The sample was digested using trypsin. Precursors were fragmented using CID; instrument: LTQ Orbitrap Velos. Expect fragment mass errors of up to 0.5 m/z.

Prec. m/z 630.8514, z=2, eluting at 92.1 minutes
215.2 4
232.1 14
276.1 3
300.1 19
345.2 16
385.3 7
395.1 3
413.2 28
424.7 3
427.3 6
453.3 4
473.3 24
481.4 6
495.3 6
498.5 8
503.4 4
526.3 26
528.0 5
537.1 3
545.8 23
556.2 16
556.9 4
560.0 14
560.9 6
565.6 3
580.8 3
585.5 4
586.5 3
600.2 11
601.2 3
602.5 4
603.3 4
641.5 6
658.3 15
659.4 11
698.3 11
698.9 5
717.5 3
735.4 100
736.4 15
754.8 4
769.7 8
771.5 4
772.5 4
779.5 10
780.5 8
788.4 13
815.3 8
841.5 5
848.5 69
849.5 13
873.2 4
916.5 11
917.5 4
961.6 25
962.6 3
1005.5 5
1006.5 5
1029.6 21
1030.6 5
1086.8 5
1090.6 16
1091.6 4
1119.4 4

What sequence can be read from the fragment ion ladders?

The uncharged mass of the precursor at m/z 630.8514 (2+) is 1259.688 Da.

The y series goes from the C-terminus, and its starting value is water plus a proton (19.018):
y2 232.1: +213.1 = a mass that would fit G + R, or N + V
y3 345.2: +113.1 = L/I
y4 473.3: +128.1 = K/Q
y6 735.4: +262.1 = a mass that would fit D + F, or D + M(+15.99), or M + M, or V + Y
y7 848.5: +113.1 = L/I
y8 961.6: +113.1 = L/I
y9 1090.6: +129.0 = E
Mass difference, last y ion to MH+: 170.1 = a mass that would fit A + V, or G + L/I

b ladder (N-terminus first), start = proton (1.007):
b? 300.1: +299.1 = a mass that would fit L/I + W
b? 413.2: +113.1 = L/I
b? 526.3: +113.1 = L/I
b? 641.5: +115.2 = D
b? 788.4: +146.9 = F
b? 916.5: +128.1 = K/Q
b? 1029.6: +113.1 = L/I
From the final b ion to the full peptide (MH+, water subtracted): 213.1 = a mass that would fit G + R, or N + V

These singly charged ions give only part of the sequence: (170.1 Da)ELLDF(K/Q)L(213.1 Da). Each L may be isoleucine.

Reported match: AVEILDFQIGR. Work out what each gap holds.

The gap of 170.1 is AV, calculated 170.106.
The gap of 213.1 is GR, calculated 213.123.
Its calculated mass is 1259.687 Da, and the precursor gives 1259.688.

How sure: very strong, 99%
Fragment ions:
  232.1 y(2)
  345.2 y(3)
  473.3 y(4)
  735.4 y(6)
  848.5 y(7)
  961.6 y(8)
  481.4 y(8)^2
  1090.6 y(9)
  545.8 y(9)^2
  300.1 b(3)
  413.2 b(4)
  526.3 b(5)
  641.5 b(6)
  788.4 b(7)
  916.5 b(8)
  1029.6 b(9)
  215.2 y(2)-NH3
  603.3 y(5)-NH3
  717.5 y(6)-H2O
  395.1 b(4)-H2O
  385.3 a(4)
  736.4 y(6) iso1
  849.5 y(7) iso1
  917.5 b(8) iso1
  962.6 y(8) iso1
  1030.6 b(9) iso1
  1091.6 y(9) iso1